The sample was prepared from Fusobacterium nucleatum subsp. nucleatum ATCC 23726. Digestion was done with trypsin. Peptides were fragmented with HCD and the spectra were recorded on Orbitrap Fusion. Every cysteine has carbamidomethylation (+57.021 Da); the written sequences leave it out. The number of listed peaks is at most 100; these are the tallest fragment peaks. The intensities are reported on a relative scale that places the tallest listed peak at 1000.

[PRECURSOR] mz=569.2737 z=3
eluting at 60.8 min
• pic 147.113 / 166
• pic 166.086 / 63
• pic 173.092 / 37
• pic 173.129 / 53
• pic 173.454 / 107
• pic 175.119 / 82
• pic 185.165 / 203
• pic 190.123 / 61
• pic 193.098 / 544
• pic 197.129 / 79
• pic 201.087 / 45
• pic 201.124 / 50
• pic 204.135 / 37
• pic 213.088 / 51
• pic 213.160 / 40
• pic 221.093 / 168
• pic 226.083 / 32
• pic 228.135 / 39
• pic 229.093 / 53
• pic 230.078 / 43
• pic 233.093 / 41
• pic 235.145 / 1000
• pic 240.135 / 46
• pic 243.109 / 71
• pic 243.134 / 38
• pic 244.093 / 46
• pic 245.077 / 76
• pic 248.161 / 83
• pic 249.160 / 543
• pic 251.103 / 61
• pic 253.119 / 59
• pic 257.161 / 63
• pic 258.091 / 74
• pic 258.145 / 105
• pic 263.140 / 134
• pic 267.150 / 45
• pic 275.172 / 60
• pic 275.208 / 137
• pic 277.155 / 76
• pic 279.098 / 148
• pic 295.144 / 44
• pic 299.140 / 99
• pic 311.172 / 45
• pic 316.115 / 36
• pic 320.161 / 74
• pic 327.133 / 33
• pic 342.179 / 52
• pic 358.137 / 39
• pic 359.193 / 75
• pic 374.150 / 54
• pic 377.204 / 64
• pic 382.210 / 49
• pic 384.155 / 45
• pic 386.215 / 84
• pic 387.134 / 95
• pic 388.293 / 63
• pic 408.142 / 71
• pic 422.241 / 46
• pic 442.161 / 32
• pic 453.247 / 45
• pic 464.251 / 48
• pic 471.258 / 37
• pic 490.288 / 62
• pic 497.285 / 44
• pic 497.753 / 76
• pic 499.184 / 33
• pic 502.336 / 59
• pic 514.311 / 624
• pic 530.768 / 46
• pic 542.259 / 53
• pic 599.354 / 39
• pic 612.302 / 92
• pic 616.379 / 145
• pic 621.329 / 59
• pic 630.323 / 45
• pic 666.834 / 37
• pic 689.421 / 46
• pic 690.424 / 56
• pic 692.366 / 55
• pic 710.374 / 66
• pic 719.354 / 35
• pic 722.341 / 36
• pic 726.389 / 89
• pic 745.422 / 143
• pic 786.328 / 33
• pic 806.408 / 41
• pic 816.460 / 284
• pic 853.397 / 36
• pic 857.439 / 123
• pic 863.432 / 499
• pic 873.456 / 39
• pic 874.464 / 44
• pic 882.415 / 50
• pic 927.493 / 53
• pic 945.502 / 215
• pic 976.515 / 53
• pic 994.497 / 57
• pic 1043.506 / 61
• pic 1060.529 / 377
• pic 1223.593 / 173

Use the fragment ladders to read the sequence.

Since the precursor at m/z 569.2737 has charge 3+, its neutral mass is 1704.799 Da.

The y-ion series, read from the C-terminus, with a start of 19.018 (water plus a proton):
y1 147.113: +128.095 = K
y2 275.208: +128.095 = K
y3 388.293: +113.085 = L/I
y4 502.336: +114.043 = N
y5 616.379: +114.043 = N
y6 745.422: +129.043 = E
y7 816.460: +71.038 = A
y8 945.502: +129.042 = E
y9 1060.529: +115.027 = D
y10 1223.593: +163.064 = Y
The gap from the last y ion to the whole peptide (MH+) is 482.21, which corresponds to a stretch of undetermined residues

Series: b; read from: N-terminus; start: a proton (1.007):
b2 263.140: +262.133 = a gap, perhaps V + Y
b3 320.161: +57.021 = G

From b 320.161, y 1223.593 and the neutral mass: 163.06 = Y

That gives [262.133]GYYDEAENNLKK; these steps do not settle the rest. L is written for L/I.

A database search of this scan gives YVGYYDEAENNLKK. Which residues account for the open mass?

- YV: calculated 262.132, observed 262.133
Calculated mass 1704.800 Da; observed 1704.799 Da.

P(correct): 0.99
Ion assignments: 147.113: y1, 235.145: a2, 263.140: b2, 275.208: y2, 316.115: internal-DEA, 320.161: b3, 342.179: internal-NNL, 358.137: internal-ENN, 384.155: internal-GYY, 388.293: y3, 408.142: internal-YDE, 442.161: internal-YYD, 464.251: y8-18^2, 499.184: internal-GYYD, 502.336: y4, 530.768: y9^2, 599.354: y5-17, 612.302: y10^2, 616.379: y5, 722.341: y12^2, 745.422: y6, 816.460: y7, 927.493: y8-18, 945.502: y8, 1043.506: y9-17, 1060.529: y9, 1223.593: y10